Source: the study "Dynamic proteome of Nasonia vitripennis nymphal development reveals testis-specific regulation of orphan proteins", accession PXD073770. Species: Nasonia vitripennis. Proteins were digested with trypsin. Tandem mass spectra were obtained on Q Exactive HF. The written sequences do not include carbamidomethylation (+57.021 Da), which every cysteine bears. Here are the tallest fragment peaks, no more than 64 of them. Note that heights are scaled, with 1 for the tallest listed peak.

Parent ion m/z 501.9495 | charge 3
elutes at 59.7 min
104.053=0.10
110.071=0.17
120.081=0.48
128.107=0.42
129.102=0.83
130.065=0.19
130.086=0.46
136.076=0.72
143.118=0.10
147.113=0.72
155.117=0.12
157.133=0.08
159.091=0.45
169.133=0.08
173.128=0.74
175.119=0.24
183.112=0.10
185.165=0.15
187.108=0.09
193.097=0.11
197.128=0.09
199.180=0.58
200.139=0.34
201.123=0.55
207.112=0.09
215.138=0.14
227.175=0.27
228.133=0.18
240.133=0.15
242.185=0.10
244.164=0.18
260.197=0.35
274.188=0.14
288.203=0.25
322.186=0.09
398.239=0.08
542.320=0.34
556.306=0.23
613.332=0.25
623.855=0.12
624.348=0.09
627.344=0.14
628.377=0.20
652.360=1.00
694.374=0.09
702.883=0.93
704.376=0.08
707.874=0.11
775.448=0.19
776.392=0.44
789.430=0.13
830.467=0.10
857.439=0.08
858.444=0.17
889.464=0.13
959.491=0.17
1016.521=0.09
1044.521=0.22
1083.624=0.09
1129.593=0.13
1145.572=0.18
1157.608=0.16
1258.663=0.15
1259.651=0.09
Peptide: VTGYPRPSISWLK, probability 99%
Chemical formula: C71H110N18O18
Monoisotopic mass: 1502.8245 Da
Backbone bonds with an ion: 7 of 12
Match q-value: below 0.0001
Observed mass: 1502.827 Da
Residues whose order the peaks leave open: P5-S8, I9-W11
Ion assignments:
129.102	y1-H2O
130.086	y1-NH3
136.076	Y immonium
147.113	y1
159.091	W immonium
173.128	a2
183.112	b2-H2O
201.123	b2
240.133	b3-H2O
242.185	y2-H2O
260.197	y2
542.320	y9^2+
623.855	y10^2+
628.377	y5-H2O
652.360	y11^2+
694.374	y12-NH3^2+
702.883	y12^2+
858.444	b8
1083.624	y9